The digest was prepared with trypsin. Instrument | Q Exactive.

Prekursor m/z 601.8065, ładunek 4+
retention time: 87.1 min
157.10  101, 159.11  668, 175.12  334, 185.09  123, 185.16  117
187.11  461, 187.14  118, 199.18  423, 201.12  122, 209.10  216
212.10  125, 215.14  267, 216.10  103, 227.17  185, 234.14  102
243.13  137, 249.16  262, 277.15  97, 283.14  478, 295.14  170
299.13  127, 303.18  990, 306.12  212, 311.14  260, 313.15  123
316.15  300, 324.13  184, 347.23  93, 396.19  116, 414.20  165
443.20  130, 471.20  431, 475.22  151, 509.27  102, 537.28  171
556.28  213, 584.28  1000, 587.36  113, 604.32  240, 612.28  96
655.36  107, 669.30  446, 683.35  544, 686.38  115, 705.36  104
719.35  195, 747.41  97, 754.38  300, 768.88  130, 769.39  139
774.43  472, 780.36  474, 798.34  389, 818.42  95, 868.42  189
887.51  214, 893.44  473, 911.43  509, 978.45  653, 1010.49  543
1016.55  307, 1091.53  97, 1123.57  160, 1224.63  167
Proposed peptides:
- HADFLVANPSQTIVIEGHGDQR - very strong
Modified residues: none; Chemical formula: C104H162N32O34; Theoretical neutral mass: 2403.1931 Da; Error: +1.6 ppm; Bonds covered: 17 of 21; Neutral mass: 2403.197 Da; Stretches of unproven order: H1-A2, P9-Q11, G19-D20
Identified fragments: y_1 (175.12), y_2 (303.18), y_4 (475.22), y_5 (612.28), y_6 (669.30), y_7 (798.34), y_8 (911.43), y_9 (1010.49), y_10 (1123.57), y_11 (1224.63), y_14^2 (768.88), b_2 (209.10), b_3 (324.13), b_4 (471.20), b_5 (584.28), b_6 (683.35), b_7 (754.38), b_8 (868.42), b_3-H2O (306.12), a_4 (443.20), a_5 (556.28), internal-PS-CO (157.10), internal-PS (185.09), internal-TI-CO (187.14), internal-NP (212.10), internal-TI (215.14), internal-SQ (216.10), internal-IE (243.13), internal-PSQ-H2O (295.14), internal-NPS (299.13), internal-PSQ (313.15), internal-PSQT (414.20), y_14^2+i (769.39)